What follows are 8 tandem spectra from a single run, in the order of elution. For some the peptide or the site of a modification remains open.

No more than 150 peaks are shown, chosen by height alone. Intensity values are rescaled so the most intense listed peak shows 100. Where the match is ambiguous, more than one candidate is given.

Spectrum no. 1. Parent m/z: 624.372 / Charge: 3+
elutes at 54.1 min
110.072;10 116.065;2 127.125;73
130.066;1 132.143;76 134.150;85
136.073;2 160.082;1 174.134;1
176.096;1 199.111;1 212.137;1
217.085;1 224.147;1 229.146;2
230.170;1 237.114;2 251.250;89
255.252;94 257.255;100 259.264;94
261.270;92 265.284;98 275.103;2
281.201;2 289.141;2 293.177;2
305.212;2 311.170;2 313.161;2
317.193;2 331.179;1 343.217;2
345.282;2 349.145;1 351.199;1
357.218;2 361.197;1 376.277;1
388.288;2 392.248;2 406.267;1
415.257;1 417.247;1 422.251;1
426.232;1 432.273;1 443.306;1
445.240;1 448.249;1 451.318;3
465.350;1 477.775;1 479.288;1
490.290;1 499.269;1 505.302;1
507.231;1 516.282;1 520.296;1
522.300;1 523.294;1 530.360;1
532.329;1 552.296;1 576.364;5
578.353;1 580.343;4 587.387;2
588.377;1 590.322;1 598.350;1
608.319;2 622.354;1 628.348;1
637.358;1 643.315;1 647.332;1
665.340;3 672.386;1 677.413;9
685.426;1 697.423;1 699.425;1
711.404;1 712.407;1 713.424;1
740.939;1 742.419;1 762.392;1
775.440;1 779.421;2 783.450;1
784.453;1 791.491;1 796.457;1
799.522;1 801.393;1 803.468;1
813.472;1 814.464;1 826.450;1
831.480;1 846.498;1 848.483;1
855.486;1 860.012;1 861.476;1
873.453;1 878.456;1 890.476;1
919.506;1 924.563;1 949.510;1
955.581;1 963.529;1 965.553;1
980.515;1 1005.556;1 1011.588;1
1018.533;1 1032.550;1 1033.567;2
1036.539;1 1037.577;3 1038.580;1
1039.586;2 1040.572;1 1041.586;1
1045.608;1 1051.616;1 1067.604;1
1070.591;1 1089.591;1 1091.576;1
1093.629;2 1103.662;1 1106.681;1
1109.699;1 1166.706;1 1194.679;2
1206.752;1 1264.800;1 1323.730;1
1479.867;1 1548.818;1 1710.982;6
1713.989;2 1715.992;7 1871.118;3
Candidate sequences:
  [TMTpro]-SSEGPK[TMTpro]PEK[TMTpro] (90%)
Modified residues: a TMTpro tag on the N-terminus, a TMTpro tag on K6 and a TMTpro tag on K9 | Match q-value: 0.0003 | Observed mass: 1870.094 Da
Peak assignments: 127.125 -> tag reporter, 132.143 -> tag reporter, 134.150 -> tag reporter, 305.212 -> tag ion, 392.248 -> b1, 451.318 -> y1, 608.319 -> b3, 647.332 -> b4-H2O, 665.340 -> b4, 677.413 -> y3, 762.392 -> b5, 1479.867 -> y8

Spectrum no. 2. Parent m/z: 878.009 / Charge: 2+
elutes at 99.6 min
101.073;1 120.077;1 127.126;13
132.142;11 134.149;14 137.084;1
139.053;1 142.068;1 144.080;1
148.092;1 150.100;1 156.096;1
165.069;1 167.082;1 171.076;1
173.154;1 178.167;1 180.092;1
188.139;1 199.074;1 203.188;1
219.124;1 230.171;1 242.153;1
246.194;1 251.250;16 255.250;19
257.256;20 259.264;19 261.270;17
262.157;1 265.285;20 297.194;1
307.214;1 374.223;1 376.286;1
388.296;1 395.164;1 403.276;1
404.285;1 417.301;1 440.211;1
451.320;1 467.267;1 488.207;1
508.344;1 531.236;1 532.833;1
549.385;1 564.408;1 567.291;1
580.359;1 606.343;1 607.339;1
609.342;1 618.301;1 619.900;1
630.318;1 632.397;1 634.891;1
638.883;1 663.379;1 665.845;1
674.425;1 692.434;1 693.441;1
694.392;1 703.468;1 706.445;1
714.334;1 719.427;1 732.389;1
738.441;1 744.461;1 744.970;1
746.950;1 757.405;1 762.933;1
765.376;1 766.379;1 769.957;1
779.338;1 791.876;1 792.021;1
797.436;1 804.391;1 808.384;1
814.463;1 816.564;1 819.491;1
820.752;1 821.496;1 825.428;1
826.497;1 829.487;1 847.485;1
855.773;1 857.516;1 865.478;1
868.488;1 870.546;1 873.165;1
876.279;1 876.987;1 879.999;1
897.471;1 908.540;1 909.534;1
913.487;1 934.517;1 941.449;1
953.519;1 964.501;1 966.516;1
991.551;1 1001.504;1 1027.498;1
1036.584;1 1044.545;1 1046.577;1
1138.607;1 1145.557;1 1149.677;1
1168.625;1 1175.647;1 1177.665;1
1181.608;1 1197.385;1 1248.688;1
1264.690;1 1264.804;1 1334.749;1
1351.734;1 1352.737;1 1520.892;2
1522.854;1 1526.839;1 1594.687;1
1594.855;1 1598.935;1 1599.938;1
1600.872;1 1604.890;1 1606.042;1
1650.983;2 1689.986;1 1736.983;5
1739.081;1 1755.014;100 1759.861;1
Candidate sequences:
  [TMTpro]-VSDIQSQLEK[TMTpro] (60%)
Observed mass: 1754.003 Da
Peak assignments: 127.126 -> tag reporter, 132.142 -> tag reporter, 134.149 -> tag reporter, 376.286 -> a1, 404.285 -> b1, 451.320 -> y1, 580.359 -> y2, 606.343 -> b3, 693.441 -> y3, 719.427 -> b4, 819.491 -> a5, 821.496 -> y4, 829.487 -> b5-H2O, 847.485 -> b5, 908.540 -> y5, 934.517 -> b6, 1036.584 -> y6, 1044.545 -> b7-H2O, 1149.677 -> y7, 1175.647 -> b8, 1264.690 -> y8, 1351.734 -> y9, 1352.737 -> y9 13C, 1755.014 -> parent

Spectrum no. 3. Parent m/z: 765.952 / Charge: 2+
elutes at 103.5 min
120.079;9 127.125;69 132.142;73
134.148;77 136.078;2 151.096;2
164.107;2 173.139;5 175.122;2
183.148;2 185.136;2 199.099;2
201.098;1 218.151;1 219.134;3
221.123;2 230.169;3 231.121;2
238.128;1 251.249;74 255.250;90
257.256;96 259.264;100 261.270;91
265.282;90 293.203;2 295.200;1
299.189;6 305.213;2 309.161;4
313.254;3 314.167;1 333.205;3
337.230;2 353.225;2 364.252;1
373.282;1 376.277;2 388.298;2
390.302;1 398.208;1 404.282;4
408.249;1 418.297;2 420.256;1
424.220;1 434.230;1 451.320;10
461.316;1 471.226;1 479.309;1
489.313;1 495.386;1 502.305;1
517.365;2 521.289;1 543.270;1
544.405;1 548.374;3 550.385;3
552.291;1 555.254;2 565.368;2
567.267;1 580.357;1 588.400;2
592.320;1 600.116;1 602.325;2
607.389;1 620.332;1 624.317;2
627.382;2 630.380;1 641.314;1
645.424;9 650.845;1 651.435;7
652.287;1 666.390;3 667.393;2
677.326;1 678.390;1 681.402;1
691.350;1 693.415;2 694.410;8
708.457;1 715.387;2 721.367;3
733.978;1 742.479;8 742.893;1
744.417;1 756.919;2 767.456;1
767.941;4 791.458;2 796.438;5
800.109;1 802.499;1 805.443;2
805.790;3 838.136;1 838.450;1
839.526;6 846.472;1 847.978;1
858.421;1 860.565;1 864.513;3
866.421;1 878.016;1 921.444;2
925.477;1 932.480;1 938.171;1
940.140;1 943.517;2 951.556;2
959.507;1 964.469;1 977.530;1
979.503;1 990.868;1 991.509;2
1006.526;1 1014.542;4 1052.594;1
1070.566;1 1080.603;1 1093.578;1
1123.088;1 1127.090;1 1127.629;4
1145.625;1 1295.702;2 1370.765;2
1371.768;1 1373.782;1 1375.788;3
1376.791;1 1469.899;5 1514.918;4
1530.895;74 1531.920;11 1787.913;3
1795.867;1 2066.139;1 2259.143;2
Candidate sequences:
  [TMTpro]-VIAFESEK[TMTpro] (90%)
Modified residues: a TMTpro tag on the N-terminus and a TMTpro tag on K8 | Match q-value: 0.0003 | Observed mass: 1529.889 Da
Peak assignments: 120.079 -> imm(F), 127.125 -> tag reporter, 132.142 -> tag reporter, 134.148 -> tag reporter, 305.213 -> tag ion, 404.282 -> b1, 451.320 -> y1, 517.365 -> b2, 580.357 -> y2, 588.400 -> b3, 796.438 -> y4, 864.513 -> b5, 943.517 -> y5, 951.556 -> b6, 1014.542 -> y6, 1052.594 -> a7, 1080.603 -> b7, 1127.629 -> y7, 1530.895 -> parent

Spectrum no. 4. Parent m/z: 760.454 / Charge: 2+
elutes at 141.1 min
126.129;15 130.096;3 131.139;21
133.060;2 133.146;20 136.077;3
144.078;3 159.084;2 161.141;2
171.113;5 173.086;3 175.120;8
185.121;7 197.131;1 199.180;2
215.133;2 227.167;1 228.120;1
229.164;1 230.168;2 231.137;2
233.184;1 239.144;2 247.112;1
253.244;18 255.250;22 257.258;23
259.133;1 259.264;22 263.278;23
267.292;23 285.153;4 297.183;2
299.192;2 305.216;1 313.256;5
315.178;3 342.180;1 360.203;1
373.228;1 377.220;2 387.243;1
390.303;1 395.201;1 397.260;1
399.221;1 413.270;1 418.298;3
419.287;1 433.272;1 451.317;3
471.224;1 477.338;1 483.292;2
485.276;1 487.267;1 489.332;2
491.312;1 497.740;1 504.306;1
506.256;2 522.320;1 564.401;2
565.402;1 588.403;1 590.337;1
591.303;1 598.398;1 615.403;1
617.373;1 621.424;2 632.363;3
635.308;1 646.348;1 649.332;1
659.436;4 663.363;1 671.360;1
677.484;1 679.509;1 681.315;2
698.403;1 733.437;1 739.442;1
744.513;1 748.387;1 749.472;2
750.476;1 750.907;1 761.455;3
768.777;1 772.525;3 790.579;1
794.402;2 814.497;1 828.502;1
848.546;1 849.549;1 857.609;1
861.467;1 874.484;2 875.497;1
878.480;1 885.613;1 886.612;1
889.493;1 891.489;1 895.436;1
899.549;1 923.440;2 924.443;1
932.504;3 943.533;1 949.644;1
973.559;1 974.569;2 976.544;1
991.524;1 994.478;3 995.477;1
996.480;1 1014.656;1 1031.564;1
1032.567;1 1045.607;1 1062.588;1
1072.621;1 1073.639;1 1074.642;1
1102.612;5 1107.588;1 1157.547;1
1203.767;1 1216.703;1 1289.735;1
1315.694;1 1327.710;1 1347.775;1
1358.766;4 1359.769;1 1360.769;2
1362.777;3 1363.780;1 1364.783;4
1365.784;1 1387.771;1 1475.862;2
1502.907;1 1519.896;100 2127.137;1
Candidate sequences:
  [TMTpro]-IAVAILEETTR (90%)
Modified residues: a TMTpro tag on the N-terminus | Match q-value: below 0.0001 | Observed mass: 1518.893 Da
Peak assignments: 126.129 -> tag reporter, 131.139 -> tag reporter, 133.146 -> tag reporter, 175.120 -> y1, 305.216 -> tag ion, 390.303 -> a1, 418.298 -> b1, 489.332 -> b2, 506.256 -> y4, 588.403 -> b3, 659.436 -> b4, 748.387 -> y6, 772.525 -> b5, 857.609 -> a6, 861.467 -> y7, 885.613 -> b6, 886.612 -> b6 13C, 932.504 -> y8, 1014.656 -> b7, 1031.564 -> y9, 1032.567 -> y9 13C, 1102.612 -> y10, 1519.896 -> parent
Another precursor seems to contribute: [TMTpro]-ESC[Carbamidomethyl]LEAYTGIVQGLK[TMTpro] [z=3] - 451.317 -> y1, 564.401 -> y2, 621.424 -> y3, 681.315 -> b3, 794.402 -> b4, 848.546 -> y5, 923.440 -> b5, 994.478 -> b6, 1157.547 -> b7

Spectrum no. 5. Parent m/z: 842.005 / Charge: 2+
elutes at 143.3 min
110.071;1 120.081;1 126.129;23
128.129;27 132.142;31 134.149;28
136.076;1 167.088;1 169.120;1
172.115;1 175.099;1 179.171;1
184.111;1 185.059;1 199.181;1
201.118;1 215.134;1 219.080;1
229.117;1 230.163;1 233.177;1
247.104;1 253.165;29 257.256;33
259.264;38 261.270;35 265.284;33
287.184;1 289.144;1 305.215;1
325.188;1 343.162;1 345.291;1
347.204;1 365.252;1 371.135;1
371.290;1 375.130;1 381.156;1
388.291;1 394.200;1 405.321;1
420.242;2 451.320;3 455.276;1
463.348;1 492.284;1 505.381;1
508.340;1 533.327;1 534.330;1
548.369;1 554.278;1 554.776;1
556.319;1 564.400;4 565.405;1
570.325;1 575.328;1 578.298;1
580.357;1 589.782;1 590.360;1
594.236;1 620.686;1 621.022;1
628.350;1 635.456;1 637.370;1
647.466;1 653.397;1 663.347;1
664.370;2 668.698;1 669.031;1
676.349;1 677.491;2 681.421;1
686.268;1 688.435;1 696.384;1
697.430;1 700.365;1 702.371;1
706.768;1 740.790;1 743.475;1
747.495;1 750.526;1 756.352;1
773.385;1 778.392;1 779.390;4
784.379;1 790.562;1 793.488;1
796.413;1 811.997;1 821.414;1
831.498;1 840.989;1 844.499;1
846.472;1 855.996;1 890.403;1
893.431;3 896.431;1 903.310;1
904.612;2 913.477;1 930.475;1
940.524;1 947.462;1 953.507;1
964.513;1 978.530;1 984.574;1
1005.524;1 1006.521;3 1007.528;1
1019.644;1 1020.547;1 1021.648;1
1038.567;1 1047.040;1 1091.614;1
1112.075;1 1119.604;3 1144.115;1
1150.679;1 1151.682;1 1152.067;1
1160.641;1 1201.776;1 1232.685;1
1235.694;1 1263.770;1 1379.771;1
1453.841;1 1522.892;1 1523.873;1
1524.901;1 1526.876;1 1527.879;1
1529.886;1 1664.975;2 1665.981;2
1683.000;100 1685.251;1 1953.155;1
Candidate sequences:
  [TMTpro]-DIMDNLILK[TMTpro] (90%)
Modified residues: a TMTpro tag on the N-terminus and a TMTpro tag on K9 | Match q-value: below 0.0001 | Observed mass: 1681.995 Da
Peak assignments: 126.129 -> tag reporter, 128.129 -> tag reporter, 132.142 -> tag reporter, 134.149 -> tag reporter, 305.215 -> tag ion, 420.242 -> b1, 451.320 -> y1, 533.327 -> b2, 534.330 -> b2 13C, 564.400 -> y2, 565.405 -> y2 13C, 664.370 -> b3, 677.491 -> y3, 779.390 -> b4, 790.562 -> y4, 893.431 -> b5, 904.612 -> y5, 978.530 -> a6, 1006.521 -> b6, 1007.528 -> b6 13C, 1019.644 -> y6, 1091.614 -> a7, 1119.604 -> b7, 1150.679 -> y7, 1151.682 -> y7 13C, 1232.685 -> b8, 1263.770 -> y8, 1683.000 -> parent

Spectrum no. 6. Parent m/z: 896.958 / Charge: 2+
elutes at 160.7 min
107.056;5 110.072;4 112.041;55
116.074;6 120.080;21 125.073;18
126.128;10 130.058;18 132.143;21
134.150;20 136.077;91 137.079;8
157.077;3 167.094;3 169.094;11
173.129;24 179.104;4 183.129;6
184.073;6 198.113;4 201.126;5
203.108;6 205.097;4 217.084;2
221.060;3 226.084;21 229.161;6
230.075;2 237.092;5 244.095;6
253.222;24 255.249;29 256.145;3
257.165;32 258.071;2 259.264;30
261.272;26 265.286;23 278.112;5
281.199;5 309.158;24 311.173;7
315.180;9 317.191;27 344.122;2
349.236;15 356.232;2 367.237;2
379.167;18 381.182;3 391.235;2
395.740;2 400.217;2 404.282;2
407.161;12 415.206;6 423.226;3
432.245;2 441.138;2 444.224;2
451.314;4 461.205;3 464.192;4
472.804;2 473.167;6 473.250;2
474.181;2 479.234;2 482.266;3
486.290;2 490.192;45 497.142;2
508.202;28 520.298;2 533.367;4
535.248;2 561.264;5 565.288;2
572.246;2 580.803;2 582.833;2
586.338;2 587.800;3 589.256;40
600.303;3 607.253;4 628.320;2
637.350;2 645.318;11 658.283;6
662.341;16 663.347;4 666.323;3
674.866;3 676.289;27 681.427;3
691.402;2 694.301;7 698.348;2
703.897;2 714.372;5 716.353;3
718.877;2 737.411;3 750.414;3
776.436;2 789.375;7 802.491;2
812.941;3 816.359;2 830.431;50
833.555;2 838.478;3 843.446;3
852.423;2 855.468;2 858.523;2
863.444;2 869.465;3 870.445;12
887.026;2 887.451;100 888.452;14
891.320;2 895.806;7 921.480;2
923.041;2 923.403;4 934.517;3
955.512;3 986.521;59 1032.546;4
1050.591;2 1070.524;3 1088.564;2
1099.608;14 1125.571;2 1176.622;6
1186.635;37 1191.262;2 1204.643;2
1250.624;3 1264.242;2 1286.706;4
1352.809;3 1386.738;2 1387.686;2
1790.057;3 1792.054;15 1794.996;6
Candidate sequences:
  [Acetyl]-SNYTVSLVGPAPWGFR (99%)
Modified residues: acetylation on the N-terminus | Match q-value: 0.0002 | Observed mass: 1791.901 Da
Peak assignments: 120.080 -> imm(F), 126.128 -> tag reporter, 132.143 -> tag reporter, 134.150 -> tag reporter, 136.077 -> imm(Y), 137.079 -> imm(Y) 13C, 205.097 -> int GF, 226.084 -> b2-H2O, 244.095 -> b2, 278.112 -> int NY, 367.237 -> int LVGP, 379.167 -> a3, 407.161 -> b3, 444.224 -> y8++, 490.192 -> b4-H2O, 508.202 -> b4, 565.288 -> y4, 589.256 -> b5-H2O, 645.318 -> y5-NH3, 662.341 -> y5, 663.347 -> y5 13C, 676.289 -> b6-H2O, 694.301 -> b6, 716.353 -> y6-NH3, 789.375 -> b7-H2O, 830.431 -> y7, 887.451 -> y8, 888.452 -> y8 13C, 986.521 -> y9, 1099.608 -> y10, 1186.635 -> y11, 1386.738 -> y13

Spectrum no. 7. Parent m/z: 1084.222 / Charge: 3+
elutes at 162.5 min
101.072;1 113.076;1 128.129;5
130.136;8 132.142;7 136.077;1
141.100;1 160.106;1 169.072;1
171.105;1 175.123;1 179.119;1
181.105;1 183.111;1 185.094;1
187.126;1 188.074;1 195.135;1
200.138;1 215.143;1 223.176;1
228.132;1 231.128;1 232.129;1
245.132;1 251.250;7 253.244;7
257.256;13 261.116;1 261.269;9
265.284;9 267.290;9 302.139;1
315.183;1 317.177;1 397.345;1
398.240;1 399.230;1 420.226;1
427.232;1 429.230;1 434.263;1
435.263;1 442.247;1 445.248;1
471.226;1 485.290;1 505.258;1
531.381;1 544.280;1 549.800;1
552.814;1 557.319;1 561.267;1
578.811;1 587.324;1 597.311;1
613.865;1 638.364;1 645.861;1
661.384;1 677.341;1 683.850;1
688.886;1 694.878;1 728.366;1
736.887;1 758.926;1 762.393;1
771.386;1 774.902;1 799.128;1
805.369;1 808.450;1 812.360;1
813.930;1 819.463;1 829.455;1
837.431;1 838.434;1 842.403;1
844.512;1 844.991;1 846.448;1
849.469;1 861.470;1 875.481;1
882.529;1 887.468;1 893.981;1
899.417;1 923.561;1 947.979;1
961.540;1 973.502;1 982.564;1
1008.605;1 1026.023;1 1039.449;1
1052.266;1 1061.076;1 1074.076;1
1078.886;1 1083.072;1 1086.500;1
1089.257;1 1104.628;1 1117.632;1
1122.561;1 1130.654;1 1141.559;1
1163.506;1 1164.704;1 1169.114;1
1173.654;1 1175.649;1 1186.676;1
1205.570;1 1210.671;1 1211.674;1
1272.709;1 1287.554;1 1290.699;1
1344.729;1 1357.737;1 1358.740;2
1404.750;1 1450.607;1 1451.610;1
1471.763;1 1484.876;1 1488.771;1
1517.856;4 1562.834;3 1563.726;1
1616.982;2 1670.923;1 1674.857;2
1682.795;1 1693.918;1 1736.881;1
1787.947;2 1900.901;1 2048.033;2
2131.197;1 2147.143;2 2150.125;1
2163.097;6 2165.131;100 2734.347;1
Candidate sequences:
  [TMTpro]-LIPDTPYSVNIVALYSDGEGNPSPSQGR (60%)
Observed mass: 3249.644 Da
Peak assignments: 101.072 -> imm(Q), 128.129 -> tag reporter, 130.136 -> tag reporter, 132.142 -> tag reporter, 136.077 -> imm(Y), 531.381 -> b2, 544.280 -> y5, 728.366 -> y7, 842.403 -> y8, 844.512 -> b5, 899.417 -> y9, 923.561 -> b6-H2O, 1104.628 -> b7, 1173.654 -> b8-H2O, 1272.709 -> b9-H2O, 1287.554 -> y13, 1404.750 -> b10, 1450.607 -> y14, 1451.610 -> y14 13C, 1517.856 -> b11, 1563.726 -> y15, 1670.923 -> b13-NH3

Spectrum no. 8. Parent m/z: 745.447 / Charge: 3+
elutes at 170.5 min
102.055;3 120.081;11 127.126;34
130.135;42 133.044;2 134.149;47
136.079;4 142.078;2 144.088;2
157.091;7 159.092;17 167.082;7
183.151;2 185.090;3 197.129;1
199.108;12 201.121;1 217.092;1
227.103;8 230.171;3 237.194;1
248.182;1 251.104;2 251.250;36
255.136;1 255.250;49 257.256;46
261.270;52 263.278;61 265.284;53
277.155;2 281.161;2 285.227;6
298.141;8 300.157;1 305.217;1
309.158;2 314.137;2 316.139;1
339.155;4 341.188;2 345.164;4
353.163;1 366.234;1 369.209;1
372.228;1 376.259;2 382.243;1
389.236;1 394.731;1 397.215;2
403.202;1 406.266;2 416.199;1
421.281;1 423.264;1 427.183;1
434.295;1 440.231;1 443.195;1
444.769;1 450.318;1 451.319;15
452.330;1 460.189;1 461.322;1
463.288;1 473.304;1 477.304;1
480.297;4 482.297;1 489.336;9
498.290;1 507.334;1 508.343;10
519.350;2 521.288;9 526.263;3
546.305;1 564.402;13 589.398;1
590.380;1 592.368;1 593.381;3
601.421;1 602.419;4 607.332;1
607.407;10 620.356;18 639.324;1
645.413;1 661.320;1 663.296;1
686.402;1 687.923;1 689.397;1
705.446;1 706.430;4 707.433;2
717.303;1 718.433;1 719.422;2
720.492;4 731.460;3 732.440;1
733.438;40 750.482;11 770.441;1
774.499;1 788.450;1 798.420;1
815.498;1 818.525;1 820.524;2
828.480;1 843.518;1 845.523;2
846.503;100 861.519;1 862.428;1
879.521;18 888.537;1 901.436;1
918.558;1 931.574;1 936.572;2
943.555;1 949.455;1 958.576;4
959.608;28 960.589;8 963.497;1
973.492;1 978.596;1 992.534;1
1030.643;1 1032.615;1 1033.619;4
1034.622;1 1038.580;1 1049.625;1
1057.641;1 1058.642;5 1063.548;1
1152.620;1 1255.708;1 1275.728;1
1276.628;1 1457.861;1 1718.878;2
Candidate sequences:
  [TMTpro]-TDVLILPEAVEWIK[TMTpro] (99%)
Modified residues: a TMTpro tag on the N-terminus and a TMTpro tag on K14 | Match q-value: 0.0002 | Observed mass: 2233.319 Da
Peak assignments: 102.055 -> imm(E), 127.126 -> tag reporter, 130.135 -> tag reporter, 134.149 -> tag reporter, 159.092 -> imm(W), 298.141 -> int PEA, 300.157 -> int EAV, 406.266 -> b1, 434.295 -> y1-NH3, 451.319 -> y1, 521.288 -> b2, 564.402 -> y2, 592.368 -> a3, 620.356 -> b3, 686.402 -> y9-NH3++, 705.446 -> a4, 733.438 -> b4, 750.482 -> y3, 861.519 -> y4-H2O, 879.521 -> y4, 959.608 -> b6, 960.589 -> y5-H2O, 978.596 -> y5, 1049.625 -> y6, 1275.728 -> y8

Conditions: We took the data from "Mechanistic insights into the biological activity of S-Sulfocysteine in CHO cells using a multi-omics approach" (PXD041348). organism=Cricetulus griseus. Cleaved with trypsin. Instrument used: timsTOF Pro.